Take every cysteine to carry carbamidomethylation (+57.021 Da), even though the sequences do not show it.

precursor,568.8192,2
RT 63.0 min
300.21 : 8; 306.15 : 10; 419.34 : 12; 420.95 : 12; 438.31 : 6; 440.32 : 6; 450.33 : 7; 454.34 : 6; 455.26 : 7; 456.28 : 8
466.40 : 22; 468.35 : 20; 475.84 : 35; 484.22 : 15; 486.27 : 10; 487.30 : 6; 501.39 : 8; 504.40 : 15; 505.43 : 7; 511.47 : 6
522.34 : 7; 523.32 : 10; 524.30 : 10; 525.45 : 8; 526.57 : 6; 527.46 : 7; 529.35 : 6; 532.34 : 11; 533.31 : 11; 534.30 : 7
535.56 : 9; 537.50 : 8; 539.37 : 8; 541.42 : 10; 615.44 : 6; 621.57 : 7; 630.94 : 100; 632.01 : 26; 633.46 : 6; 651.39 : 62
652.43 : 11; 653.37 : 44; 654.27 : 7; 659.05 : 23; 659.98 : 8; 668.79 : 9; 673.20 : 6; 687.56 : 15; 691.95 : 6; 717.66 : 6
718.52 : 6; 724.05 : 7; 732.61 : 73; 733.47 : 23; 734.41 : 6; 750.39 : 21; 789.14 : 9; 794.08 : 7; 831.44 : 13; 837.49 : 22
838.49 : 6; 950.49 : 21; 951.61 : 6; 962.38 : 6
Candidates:
#1 SVLSVFDTLR 99%
Modifications: none
Error: +0.1 ppm
Matched intensity: 30%
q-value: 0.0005
Protein match: Uncharacterized protein (TCDM_08668, V5BGF3)
Location: 807-816
Measured neutral mass: 1135.624 Da
Order not shown by the fragments: S1-V2, D7-R10
Peak identities:
mz,ion
504.40,y4
651.39,y5
750.39,y6
837.49,y7
419.34,y7++
950.49,y8
475.84,y8++
300.21,b3
468.35,b5-H2O
615.44,b6-H2O
831.44,b8-H2O
486.27,b5 or y4-H2O
505.43,y4 M+1
652.43,y5 M+1
838.49,y7 M+1
951.61,y8 M+1

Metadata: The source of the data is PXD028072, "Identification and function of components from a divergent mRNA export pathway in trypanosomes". Sample source (organism): Trypanosoma cruzi Dm28c. Sample details: strain: Dm28c; genotype: wild type. Protease: trypsin. The data come from LTQ Orbitrap XL ETD. Fragment m/z values are accurate only to about 0.5.